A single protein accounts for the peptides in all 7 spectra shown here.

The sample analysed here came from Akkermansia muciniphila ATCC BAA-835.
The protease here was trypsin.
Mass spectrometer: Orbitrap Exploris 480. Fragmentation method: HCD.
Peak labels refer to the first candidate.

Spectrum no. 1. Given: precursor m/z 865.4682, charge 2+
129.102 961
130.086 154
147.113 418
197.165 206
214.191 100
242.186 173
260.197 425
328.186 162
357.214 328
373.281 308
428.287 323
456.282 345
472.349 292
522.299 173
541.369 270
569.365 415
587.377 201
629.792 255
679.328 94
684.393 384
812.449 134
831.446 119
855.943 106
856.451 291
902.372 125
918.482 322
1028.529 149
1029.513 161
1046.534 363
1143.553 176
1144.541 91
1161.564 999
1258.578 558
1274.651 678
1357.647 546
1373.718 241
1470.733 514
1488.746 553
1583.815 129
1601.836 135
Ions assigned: 129.10 [y1-18], 130.09 [y1-17], 147.11 [y1], 214.19 [a2], 242.19 [b2], 260.20 [y2], 328.19 [internal-IDV], 357.21 [b3], 373.28 [y3], 428.29 [a4], 456.28 [b4], 472.35 [y4], 541.37 [a5], 569.37 [b5], 587.38 [y5], 629.79 [b11^2], 679.33 [b12^2], 684.39 [b6], 812.45 [b7], 831.45 [y7], 918.48 [y8], 1028.53 [b9], 1029.51 [y9-17], 1046.53 [y9], 1143.55 [b10], 1144.54 [y10-17], 1161.56 [y10], 1258.58 [b11], 1274.65 [y11], 1357.65 [b12], 1373.72 [y12], 1470.73 [b13], 1488.75 [y13], 1583.82 [b14], 1601.84 [y14]
Peptide: KIDVIDQSEDDVLIK
Posterior probability: 99%
Close rivals: none

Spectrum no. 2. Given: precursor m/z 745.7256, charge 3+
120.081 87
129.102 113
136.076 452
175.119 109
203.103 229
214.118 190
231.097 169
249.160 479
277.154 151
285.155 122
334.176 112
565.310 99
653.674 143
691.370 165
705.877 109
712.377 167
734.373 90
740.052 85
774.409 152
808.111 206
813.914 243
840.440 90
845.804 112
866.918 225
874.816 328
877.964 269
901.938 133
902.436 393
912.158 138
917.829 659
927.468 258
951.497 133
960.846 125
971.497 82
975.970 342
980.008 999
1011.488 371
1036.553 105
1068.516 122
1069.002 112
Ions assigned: 120.08 [immonium F], 136.08 [immonium Y], 175.12 [y1], 249.16 [a2], 277.15 [b2], 334.18 [b3], 565.31 [y4], 653.67 [y16^3], 691.37 [y17^3], 705.88 [y11^2], 712.38 [y5], 740.05 [precursor-17^3], 813.91 [y13^2], 840.44 [y6], 877.96 [y14^2], 927.47 [y7], 951.50 [y15^2], 971.50 [y16-17^2], 980.01 [y16^2], 1036.55 [y17^2]
Peptide: YLGFKTDRDIVSQFYNIR
Posterior probability: 99%
Close rivals: none

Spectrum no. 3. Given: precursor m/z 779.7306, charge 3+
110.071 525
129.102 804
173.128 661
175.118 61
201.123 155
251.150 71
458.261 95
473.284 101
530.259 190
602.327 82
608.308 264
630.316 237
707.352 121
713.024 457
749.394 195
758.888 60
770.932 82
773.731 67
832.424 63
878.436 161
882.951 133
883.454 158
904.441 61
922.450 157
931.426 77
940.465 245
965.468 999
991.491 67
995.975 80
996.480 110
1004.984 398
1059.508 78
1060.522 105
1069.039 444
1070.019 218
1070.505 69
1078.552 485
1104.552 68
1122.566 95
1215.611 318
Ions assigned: 110.07 [immonium H], 173.13 [a2], 175.12 [y1], 201.12 [b2], 251.15 [internal-IH], 458.26 [b4], 473.28 [y4], 602.33 [y5], 608.31 [y10^2], 630.32 [b11^2], 713.02 [y18^3], 749.39 [y6], 758.89 [y13^2], 773.73 [precursor-18^3], 832.42 [y14^2], 878.44 [y7], 882.95 [y15^2], 883.45 [y15^2+i], 904.44 [b8-18], 922.45 [b8], 940.47 [y16^2], 965.47 [y8], 995.98 [y17-18^2], 996.48 [y17-17^2], 1004.98 [y17^2], 1069.04 [y18^2], 1078.55 [y9], 1104.55 [b10-18], 1122.57 [b10], 1215.61 [y10]
Peptide: TVKEDTFTSIHISEFEVQAR
Posterior probability: 99%
Close rivals: none

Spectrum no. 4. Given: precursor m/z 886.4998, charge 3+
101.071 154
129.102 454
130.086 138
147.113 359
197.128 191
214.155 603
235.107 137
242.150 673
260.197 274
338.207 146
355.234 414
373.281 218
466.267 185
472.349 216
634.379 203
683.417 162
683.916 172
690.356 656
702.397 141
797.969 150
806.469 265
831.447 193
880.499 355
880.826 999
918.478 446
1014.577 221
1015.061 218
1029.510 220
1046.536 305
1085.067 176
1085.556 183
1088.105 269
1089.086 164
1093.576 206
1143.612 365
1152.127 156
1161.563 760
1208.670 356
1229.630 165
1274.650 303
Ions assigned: 101.07 [a1], 129.10 [y1-18], 130.09 [y1-17], 147.11 [y1], 214.16 [a2], 242.15 [b2], 260.20 [y2], 338.21 [b3-17], 355.23 [b3], 373.28 [y3], 466.27 [b4-17], 472.35 [y4], 634.38 [b11-17^2], 683.42 [b12-18^2], 683.92 [b12-18^2+i], 702.40 [y6], 797.97 [b14-17^2], 831.45 [y7], 880.50 [precursor-18^3], 880.83 [precursor-17^3], 918.48 [y8], 1029.51 [y9-17], 1046.54 [y9], 1085.07 [b19-17^2], 1088.11 [y19^2], 1093.58 [b19^2], 1143.61 [y20-17^2], 1152.13 [y20^2], 1161.56 [y10], 1208.67 [y21^2], 1274.65 [y11]
Peptide: QLLQFGIKKIDVIDQSEDDVLIK
Posterior probability: 99%
Close rivals: none

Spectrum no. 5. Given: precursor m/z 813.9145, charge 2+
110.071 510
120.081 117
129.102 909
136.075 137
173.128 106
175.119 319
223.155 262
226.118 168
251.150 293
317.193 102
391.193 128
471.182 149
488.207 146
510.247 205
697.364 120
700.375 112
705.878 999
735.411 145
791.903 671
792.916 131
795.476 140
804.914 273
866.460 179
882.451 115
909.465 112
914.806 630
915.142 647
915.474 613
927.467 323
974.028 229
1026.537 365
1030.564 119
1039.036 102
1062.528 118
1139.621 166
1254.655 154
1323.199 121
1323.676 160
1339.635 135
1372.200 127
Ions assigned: 120.08 [immonium F], 136.08 [immonium Y], 175.12 [y1], 471.18 [b4-17], 488.21 [b4], 697.36 [y11-17^2], 700.38 [b6], 705.88 [y11^2], 804.91 [precursor-18^2], 909.47 [y7-18], 927.47 [y7], 1026.54 [y8], 1062.53 [b9], 1139.62 [y9], 1254.66 [y10], 1339.64 [b11]
Peptide: TDRDIVSQFYNIR
Posterior probability: 99%
Close rivals: none

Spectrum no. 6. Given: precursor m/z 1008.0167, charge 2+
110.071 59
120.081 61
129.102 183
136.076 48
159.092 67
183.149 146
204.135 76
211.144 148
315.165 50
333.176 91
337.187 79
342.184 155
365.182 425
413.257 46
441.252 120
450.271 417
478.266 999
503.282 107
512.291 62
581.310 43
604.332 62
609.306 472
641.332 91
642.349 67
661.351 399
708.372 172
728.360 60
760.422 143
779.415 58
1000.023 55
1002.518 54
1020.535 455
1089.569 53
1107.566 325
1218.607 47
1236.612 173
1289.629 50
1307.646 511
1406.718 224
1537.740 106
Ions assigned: 129.10 [y1-18], 136.08 [immonium Y], 183.15 [internal-PL-28], 204.14 [y2], 211.14 [internal-PL], 315.17 [y3-18], 333.18 [y3], 337.19 [a4], 342.18 [internal-PLM], 365.18 [b4], 441.25 [internal-VPLM], 450.27 [a5], 478.27 [b5], 503.28 [y5], 512.29 [internal-PLMVA], 581.31 [a6], 604.33 [y6], 609.31 [b6], 641.33 [internal-PLMVAE], 661.35 [y7], 708.37 [b7], 760.42 [y8], 779.42 [b8], 1002.52 [y10-18], 1020.54 [y10], 1107.57 [y11], 1218.61 [y12-18], 1236.61 [y12], 1289.63 [y13-18], 1307.65 [y13], 1406.72 [y14]
Peptide: [-17.0265]-QGVPLMVAESPYVGTGIEGK
Posterior probability: 99%
Close rivals: none

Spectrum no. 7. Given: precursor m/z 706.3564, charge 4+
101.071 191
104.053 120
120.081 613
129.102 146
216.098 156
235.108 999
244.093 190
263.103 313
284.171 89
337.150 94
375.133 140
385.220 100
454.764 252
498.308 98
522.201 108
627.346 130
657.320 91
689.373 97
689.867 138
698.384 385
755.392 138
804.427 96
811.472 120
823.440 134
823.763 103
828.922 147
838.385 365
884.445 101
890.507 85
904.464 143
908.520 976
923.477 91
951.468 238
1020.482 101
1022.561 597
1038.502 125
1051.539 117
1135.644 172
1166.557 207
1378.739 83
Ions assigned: 101.07 [immonium Q], 104.05 [immonium M], 120.08 [immonium F], 129.10 [y1-18], 216.10 [internal-SQ], 235.11 [a2], 244.09 [internal-DQ], 263.10 [b2], 284.17 [y2], 375.13 [internal-MDQ], 385.22 [y3], 454.76 [y8^2], 498.31 [y4], 522.20 [internal-QFMD], 627.35 [y5], 657.32 [b11^2], 689.87 [y12^2], 698.38 [y6], 755.39 [y13^2], 811.47 [y7], 828.92 [y14^2], 838.39 [b7], 884.45 [y15-17^2], 890.51 [y8-18], 908.52 [y8], 923.48 [a8], 951.47 [b8], 1020.48 [b9-18], 1022.56 [y9], 1038.50 [b9], 1135.64 [y10], 1166.56 [b10], 1378.74 [y12]
Peptide: DFFGRSQLSQFMDQINPLAELTHK
Posterior probability: 99%
Close rivals: none

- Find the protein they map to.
  DNA-directed RNA polymerase subunit beta (rpoB, B2UQY2).

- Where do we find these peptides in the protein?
  YLGFKTDRDIVSQFYNIR (199-216), TDRDIVSQFYNIR (204-216), QLLQFGIKKIDVIDQSEDDVLIK (259-281), KIDVIDQSEDDVLIK (267-281), DFFGRSQLSQFMDQINPLAELTHK (438-461), QGVPLMVAESPYVGTGIEGK (622-641), TVKEDTFTSIHISEFEVQAR (770-789).

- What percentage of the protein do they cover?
  105 out of 1312 residues (8%).